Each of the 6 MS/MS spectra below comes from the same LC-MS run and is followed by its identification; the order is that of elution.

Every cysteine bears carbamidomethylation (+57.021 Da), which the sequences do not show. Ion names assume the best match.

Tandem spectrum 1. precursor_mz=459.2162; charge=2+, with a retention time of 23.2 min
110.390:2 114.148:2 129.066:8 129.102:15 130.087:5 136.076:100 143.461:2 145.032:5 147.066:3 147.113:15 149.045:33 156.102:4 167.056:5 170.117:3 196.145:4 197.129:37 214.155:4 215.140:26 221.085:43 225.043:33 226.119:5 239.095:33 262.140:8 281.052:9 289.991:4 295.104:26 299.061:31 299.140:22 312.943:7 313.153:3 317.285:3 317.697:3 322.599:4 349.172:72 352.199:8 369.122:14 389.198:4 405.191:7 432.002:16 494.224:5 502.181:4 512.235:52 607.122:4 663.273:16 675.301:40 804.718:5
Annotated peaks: 147.113: y1 +K; 262.140: y2 +D; 349.172: y3 +S; 512.235: y4 +Y; 675.301: y5 +Y; 129.102: y1-18; 130.087: y1-17; 494.224: y4-18; 215.140: a2; 136.076: imm. Y
Peptide matches:
* Q[Deamidated]IYYSDK: confident
Molecular formula: C42H60N8O15

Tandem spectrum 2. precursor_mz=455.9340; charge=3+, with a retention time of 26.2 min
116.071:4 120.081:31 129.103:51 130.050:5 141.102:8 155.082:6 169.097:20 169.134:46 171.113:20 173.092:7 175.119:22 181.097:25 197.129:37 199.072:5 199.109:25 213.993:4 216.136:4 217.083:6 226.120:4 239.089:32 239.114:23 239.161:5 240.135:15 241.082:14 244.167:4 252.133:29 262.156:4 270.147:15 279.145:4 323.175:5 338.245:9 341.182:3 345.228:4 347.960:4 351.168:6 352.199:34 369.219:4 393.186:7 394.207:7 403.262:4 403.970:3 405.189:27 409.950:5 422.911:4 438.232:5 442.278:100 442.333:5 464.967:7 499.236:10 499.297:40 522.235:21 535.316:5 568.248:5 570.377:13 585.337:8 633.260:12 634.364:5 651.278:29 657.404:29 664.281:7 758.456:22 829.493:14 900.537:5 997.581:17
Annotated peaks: 175.119: y1 +R; 345.228: y3 +GL; 442.278: y4 +P; 570.377: y5 +K; 657.404: y6 +S; 758.456: y7 +T; 829.493: y8 +A; 900.537: y9 +A; 997.581: y10 +P; 499.297: y10^2; 585.337: y12^2 +TA; 422.911: y13^3 +P; 197.129: b2 +VP; 369.219: b4 +TA; 169.134: a2; 240.135: int APA; 252.133: int PTA-18; 270.147: int PTA; 341.182: int TAPA
Peptide matches:
* VPTAPAATSKPGLR: confident
Molecular formula: C60H104N18O18

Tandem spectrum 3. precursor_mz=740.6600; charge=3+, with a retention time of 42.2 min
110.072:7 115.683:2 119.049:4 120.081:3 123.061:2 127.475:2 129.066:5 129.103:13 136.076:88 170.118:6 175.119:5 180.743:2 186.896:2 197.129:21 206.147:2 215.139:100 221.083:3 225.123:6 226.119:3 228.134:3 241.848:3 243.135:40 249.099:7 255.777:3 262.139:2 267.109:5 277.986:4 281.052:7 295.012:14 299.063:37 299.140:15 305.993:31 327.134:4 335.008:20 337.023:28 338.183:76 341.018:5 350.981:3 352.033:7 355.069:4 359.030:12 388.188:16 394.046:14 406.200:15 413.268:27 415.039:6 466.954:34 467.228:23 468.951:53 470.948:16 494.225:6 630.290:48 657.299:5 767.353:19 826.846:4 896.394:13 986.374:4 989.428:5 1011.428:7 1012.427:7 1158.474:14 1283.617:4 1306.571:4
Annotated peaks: 175.119: y1 +R; 338.183: y2 +Y; 467.228: y3 +E; 630.290: y4 +Y; 767.353: y5 +H; 896.394: y6 +E; 1011.428: y7 +D; 1158.474: y8 +F; 989.428: y14^2; 243.135: b2 +Q[Deamidated]I; 406.200: b3 +Y; 225.123: b2-18; 388.188: b3-18; 1306.571: b10-18; 215.139: a2; 249.099: int EH-18; 267.109: int EH; 299.140: int YY-28; 327.134: int YY; 494.225: int YSDK; 110.072: imm. H; 120.081: imm. F; 136.076: imm. Y; 1012.427: y7 isotope
Peptide matches:
* Q[Deamidated]IYYSDKYFDEHYEYR: confident
Molecular formula: C104H134N22O33

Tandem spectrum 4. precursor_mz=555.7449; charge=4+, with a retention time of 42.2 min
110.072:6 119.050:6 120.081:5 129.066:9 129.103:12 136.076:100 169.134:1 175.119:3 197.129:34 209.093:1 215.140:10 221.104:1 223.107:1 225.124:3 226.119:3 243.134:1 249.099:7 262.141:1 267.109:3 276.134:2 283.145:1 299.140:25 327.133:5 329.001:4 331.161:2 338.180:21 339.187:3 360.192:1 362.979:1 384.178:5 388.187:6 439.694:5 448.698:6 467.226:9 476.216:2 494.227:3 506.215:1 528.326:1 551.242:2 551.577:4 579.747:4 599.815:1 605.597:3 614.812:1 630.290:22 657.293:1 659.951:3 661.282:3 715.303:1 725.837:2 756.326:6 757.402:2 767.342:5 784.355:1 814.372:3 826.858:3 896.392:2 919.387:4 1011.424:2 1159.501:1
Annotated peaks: 175.119: y1 +R; 338.180: y2 +Y; 467.226: y3 +E; 630.290: y4 +Y; 767.342: y5 +H; 384.178: y5^2; 896.392: y6 +E; 448.698: y6^2; 1011.424: y7 +D; 506.215: y7^2; 579.747: y8^2 +F; 661.282: y9^2 +Y; 551.242: y12^3 +SDK; 605.597: y13^3 +Y; 659.951: y14^3 +Y; 243.134: b2 +Q[Deamidated]I; 439.694: y6-18^2; 225.124: b2-18; 388.187: b3-18; 215.140: a2; 249.099: int EH-18; 267.109: int EH; 299.140: int YY-28; 327.133: int YY; 331.161: int SDK; 494.227: int YSDK; 110.072: imm. H; 120.081: imm. F; 136.076: imm. Y; 551.577: y12^3 isotope
Peptide matches:
* Q[Deamidated]IYYSDKYFDEHYEYR: confident
Molecular formula: C104H134N22O33

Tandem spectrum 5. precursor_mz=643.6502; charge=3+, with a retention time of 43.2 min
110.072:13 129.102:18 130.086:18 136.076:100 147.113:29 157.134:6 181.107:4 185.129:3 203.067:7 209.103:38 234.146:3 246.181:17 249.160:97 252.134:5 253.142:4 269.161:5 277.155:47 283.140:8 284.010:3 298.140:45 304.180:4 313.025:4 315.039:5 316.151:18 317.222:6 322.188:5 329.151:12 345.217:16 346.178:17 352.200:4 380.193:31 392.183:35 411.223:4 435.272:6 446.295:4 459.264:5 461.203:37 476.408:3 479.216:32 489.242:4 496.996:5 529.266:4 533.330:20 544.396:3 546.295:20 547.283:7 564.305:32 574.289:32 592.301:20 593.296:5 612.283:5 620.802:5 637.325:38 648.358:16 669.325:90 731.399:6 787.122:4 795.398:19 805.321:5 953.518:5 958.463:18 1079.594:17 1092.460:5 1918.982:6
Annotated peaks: 147.113: y1 +K; 246.181: y2 +V; 446.295: y4 +SL; 533.330: y5 +S; 648.358: y6 +D; 795.398: y7 +M[Oxidation]; 958.463: y8 +Y; 620.802: y11^2 +PGQ; 669.325: y12^2 +P; 277.155: b2 +YL; 392.183: b3 +D; 479.216: b4 +S; 592.301: b5 +I; 129.102: y1-18; 130.086: y1-17; 731.399: y7-64; 612.283: y11-17^2; 637.325: y12-64^2; 461.203: b4-18; 574.289: b5-18; 249.160: a2; 564.305: a5; 203.067: int DS; 252.134: int PPG; 283.140: int PGQ; 298.140: int LDS-18; 316.151: int LDS; 380.193: int PPGQ; 136.076: imm. Y
Peptide matches:
* YLDSIPPGQYM[Oxidation]DSSLVK: confident
Molecular formula: C86H133N19O29S

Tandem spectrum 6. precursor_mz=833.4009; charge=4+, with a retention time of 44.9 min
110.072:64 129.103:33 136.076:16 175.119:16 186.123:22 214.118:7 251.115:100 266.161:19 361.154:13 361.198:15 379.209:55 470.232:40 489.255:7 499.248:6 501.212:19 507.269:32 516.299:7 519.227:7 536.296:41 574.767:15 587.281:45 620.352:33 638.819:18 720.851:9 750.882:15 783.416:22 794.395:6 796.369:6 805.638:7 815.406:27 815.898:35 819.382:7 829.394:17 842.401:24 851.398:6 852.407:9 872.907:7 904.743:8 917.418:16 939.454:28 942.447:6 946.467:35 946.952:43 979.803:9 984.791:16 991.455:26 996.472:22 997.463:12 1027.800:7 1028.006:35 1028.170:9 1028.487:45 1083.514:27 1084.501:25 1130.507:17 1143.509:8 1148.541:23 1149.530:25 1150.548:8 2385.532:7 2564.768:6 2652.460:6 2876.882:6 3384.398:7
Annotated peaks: 175.119: y1 +R; 516.299: y4 +MLP; 536.296: y8^2; 750.882: y11^2 +HYE; 815.406: y12^2 +E; 872.907: y13^2 +D; 1149.530: y17^2; 984.791: y22^3; 251.115: b2 +[Acetyl]-AH; 379.209: b3 +K; 507.269: b4 +Q; 620.352: b5 +I; 783.416: b6 +Y; 946.467: b7 +Y; 1148.541: b9 +SD; 574.767: b9^2; 638.819: b10^2 +K; 851.398: b13^2 +YFD; 1130.507: b17^2; 1083.514: y16-17^2; 361.198: b3-18; 489.255: b4-18; 842.401: b13-18^2; 266.161: int HK; 110.072: imm. H; 136.076: imm. Y
Peptide matches:
* [Acetyl]-AHKQIYYSDKYFDEHYEYRHVMLPR: confident
Molecular formula: C154H216N40O42S

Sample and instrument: The sample was prepared from Homo sapiens. Peptides were produced with trypsin as the protease. Fragmentation used: HCD.